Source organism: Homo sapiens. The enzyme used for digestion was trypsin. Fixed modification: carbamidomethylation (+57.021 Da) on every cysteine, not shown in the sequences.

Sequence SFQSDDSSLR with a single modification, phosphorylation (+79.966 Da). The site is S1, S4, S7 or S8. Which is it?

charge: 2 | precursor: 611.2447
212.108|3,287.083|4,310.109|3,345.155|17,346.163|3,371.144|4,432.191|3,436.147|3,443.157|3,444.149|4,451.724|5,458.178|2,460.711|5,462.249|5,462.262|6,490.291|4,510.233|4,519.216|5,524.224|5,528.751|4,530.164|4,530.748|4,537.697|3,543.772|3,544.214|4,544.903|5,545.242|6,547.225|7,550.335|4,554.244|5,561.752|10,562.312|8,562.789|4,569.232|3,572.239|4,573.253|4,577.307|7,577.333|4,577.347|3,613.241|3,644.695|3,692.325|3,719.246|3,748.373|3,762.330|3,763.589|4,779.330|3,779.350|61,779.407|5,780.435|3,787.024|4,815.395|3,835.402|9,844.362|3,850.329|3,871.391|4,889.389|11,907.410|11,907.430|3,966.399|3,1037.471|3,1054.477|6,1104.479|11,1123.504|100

A modification at S1 accounts for y7 at 779.350, y8 at 907.410 and y9 at 1054.477, whereas one at S4 does not. What is seen for y7 at 779.350, y8 at 907.410 and y9 at 1054.477 fits S1 and does not fit S7. The ion evidence from y7 at 779.350, y8 at 907.410 and y9 at 1054.477 matches a modified S1 and not a modification on S8. Result: site S1, S[Phospho]FQSDDSSLR.

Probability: 99%
Fragment matches: {"462.262": "y4", "692.325": "y6", "779.350": "y7", "907.410": "y8", "1054.477": "y9", "530.164": "b4", "762.330": "y7-NH3", "345.155": "b3-H3PO4", "432.191": "b4-H3PO4"}